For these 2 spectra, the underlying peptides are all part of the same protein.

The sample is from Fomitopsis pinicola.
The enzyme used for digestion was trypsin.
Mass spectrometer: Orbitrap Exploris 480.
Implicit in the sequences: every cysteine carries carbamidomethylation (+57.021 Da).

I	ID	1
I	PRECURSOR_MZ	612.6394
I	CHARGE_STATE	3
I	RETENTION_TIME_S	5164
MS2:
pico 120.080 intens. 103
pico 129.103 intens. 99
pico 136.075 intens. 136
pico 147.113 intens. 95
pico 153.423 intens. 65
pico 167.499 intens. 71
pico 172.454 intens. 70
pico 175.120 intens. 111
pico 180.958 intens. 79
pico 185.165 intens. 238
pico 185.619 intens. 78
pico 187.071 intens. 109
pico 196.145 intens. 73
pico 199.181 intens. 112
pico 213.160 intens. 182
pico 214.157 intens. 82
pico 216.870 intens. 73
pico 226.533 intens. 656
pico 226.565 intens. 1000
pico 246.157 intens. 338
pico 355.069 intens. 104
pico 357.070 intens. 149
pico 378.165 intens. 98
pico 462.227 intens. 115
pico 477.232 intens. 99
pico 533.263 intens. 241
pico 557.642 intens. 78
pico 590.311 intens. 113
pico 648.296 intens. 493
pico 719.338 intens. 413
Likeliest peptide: LVVDYVEADIADATDAR
Estimated confidence: 99%
Ions assigned:
136.075 → Imm-Y
175.120 → y1
185.165 → a2
187.071 → int. AD
213.160 → b2
246.157 → y2
378.165 → int. VDY
462.227 → y4
477.232 → int. VVDY
533.263 → y5
590.311 → b5
648.296 → y6
719.338 → y7

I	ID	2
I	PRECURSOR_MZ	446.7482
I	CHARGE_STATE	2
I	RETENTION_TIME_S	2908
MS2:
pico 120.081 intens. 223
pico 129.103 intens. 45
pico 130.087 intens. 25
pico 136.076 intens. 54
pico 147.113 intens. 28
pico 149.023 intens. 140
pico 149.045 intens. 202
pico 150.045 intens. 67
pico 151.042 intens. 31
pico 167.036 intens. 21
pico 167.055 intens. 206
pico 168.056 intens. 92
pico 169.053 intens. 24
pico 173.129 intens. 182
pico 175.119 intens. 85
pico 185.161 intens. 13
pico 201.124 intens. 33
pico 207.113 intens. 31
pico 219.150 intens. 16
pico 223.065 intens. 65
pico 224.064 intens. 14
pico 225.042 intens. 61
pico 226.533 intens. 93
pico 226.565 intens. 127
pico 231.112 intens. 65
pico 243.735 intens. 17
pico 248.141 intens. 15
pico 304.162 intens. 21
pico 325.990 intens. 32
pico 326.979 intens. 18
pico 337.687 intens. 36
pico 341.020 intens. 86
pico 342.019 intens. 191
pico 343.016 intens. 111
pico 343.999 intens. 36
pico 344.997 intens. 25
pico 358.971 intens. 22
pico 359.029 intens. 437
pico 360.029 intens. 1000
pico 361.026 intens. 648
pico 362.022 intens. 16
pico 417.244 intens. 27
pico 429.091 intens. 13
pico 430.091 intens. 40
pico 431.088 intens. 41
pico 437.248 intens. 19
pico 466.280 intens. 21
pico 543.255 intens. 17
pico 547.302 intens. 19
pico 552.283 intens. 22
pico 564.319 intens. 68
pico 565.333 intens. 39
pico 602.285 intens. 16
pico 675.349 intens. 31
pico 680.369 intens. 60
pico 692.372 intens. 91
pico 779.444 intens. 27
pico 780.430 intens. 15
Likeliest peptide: SLQFLER
Estimated confidence: 98%
Ions assigned:
120.081 → Imm-F
173.129 → a2
175.119 → y1
201.124 → b2
304.162 → y2
337.687 → y5-H2O++
417.244 → y3
564.319 → y4
675.349 → y5-NH3
692.372 → y5

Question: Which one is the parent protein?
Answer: Uncharacterized protein (FOMPIDRAFT_130886, S8DUT2, Fomitopsis schrenkii).

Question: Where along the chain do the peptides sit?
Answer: LVVDYVEADIADATDAR (273-289), SLQFLER (581-587).

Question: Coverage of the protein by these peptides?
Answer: Covered: 24 of 716 residues = 3%.